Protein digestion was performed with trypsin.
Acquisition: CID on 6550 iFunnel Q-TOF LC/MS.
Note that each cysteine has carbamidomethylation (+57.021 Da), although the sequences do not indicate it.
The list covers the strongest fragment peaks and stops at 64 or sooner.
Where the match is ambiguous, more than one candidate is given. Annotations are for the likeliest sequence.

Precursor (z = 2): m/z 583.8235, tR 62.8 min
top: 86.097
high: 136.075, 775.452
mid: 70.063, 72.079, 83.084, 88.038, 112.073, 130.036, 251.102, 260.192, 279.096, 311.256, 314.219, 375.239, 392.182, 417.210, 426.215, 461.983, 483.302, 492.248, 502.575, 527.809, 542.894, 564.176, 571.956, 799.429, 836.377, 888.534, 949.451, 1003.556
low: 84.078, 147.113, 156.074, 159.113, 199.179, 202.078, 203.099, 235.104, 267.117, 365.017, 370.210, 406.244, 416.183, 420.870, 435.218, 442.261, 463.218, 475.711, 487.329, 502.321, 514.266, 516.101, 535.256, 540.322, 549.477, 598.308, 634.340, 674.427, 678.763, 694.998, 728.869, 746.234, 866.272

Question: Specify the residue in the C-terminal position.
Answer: The residue is lysine (K).

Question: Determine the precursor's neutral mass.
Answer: Take the m/z, subtract 1.00728, multiply what remains by 2, and you get 1165.632 Da.

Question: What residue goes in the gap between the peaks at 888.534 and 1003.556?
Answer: It works out to 115.022, which fits aspartate (D) (residue mass 115.027).

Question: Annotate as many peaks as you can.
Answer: 147.113 -> y1, 502.321 -> y4, 775.452 -> y7, 888.534 -> y8, 1003.556 -> y9, 279.096 -> b2, 392.182 -> b3, 463.218 -> b4, 251.102 -> a2, 86.097 -> imm. L/I, 88.038 -> imm. D, 136.075 -> imm. Y

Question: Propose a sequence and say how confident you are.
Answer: YDLATTLLEK
Confidence in the match: 95%
Other contenders: none in contention

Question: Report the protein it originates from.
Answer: Phosphoglycerate kinase (L484_003013, W9QWX1, Morus notabilis), residues 248 to 257.

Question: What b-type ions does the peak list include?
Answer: b2, b3 and b4.

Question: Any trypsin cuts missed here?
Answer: Zero missed sites.